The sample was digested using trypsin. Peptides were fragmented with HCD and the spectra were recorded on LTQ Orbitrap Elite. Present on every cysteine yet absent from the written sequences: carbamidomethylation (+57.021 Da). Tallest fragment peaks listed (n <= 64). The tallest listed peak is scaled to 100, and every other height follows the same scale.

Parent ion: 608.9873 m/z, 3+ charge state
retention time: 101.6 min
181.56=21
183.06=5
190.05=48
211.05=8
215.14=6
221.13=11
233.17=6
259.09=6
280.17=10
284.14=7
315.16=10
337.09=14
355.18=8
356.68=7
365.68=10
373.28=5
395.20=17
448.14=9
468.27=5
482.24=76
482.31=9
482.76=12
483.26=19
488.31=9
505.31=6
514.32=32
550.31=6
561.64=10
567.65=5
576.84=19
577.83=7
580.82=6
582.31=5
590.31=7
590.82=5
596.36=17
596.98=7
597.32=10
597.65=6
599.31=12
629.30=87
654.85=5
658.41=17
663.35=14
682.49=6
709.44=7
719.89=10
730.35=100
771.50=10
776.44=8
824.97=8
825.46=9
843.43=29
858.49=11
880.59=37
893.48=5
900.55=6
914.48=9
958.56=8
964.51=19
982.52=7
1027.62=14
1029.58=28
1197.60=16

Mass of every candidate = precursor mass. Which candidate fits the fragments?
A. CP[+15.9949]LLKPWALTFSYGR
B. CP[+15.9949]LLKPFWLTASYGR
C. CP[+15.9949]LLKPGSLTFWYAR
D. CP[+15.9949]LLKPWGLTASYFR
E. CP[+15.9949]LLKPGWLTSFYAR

Option A. b and y ions matched: 14 for A, 7 for B, 6 for C, 6 for D and 5 for E.

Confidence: high, 90%
Ions assigned: 215.14 is int. LT, 284.14 is int. PW, 315.16 is y5^2, 355.18 is int. PWA, 356.68 is y6-H2O^2, 365.68 is y6^2, 395.20 is y3, 482.24 is y4, 482.76 is b8-H2O^2, 483.26 is b8-NH3^2, 590.31 is b10-NH3^2, 599.31 is y10^2, 629.30 is y5, 654.85 is y11-NH3^2, 663.35 is y11^2, 719.89 is y12^2, 730.35 is y6, 776.44 is y13^2, 843.43 is y7, 893.48 is b7-H2O, 914.48 is y8, 964.51 is b8-H2O, 982.52 is b8, 1197.60 is y10